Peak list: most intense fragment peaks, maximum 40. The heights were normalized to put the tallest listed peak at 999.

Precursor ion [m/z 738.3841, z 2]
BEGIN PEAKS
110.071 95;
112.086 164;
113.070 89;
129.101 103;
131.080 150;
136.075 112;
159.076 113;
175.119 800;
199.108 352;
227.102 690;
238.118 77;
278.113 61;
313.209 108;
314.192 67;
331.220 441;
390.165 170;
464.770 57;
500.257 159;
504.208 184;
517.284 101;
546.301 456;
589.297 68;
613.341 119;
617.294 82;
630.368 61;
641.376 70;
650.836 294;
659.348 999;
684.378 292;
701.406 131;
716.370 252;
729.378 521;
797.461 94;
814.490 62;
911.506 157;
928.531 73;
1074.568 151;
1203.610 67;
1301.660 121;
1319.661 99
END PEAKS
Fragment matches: immonium R-NH3 at 112.086; a2 at 131.080; immonium Y at 136.075; b2 at 159.076; y1 at 175.119; int(TP) at 199.108; int(PE) at 227.102; b3-H2O at 238.118; int(YN) at 278.113; y2-H2O at 313.209; y2-NH3 at 314.192; y2 at 331.220; int(PEY) at 390.165; y8++ at 464.770; y4-NH3 at 500.257; int(PEYN) at 504.208; y4 at 517.284; y9++ at 546.301; y5-NH3 at 613.341; int(PEYNI) at 617.294; y5 at 630.368; y11-NH3++ at 650.836; y11++ at 659.348; y6-NH3 at 684.378; y6 at 701.406; precursor-H2O++ at 729.378; y7-NH3 at 797.461; y7 at 814.490; y8-NH3 at 911.506; y8 at 928.531; y9-NH3 at 1074.568; y10-NH3 at 1203.610; b12 at 1301.660
Top hit: GTPEYNIALGERR, 0.99
Modified residues: none
Elemental formula: C63H102N20O21
Calculated monoisotopic mass: 1474.7528 Da
Error: +0.5 ppm
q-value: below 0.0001
Protein: Peptidoglycan-associated lipoprotein (pal, B6EGK4)
Location: 125-137
Species: Aliivibrio salmonicida
Order not shown by the fragments: G1-T2, P3-E4, G10-E11

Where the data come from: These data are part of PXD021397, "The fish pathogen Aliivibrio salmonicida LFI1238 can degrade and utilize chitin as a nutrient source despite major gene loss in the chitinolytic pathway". Sample: Aliivibrio salmonicida LFI1238. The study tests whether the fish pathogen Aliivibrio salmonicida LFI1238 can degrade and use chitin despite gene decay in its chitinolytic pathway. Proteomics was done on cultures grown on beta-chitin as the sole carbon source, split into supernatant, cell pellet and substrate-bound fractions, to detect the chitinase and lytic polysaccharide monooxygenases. Conditions of this sample: strain: LFI1238; medium: minimal medium with 1% beta-chitin as sole carbon source; time: mid-exponential phase. The protease here was trypsin. Acquisition: HCD on Q Exactive.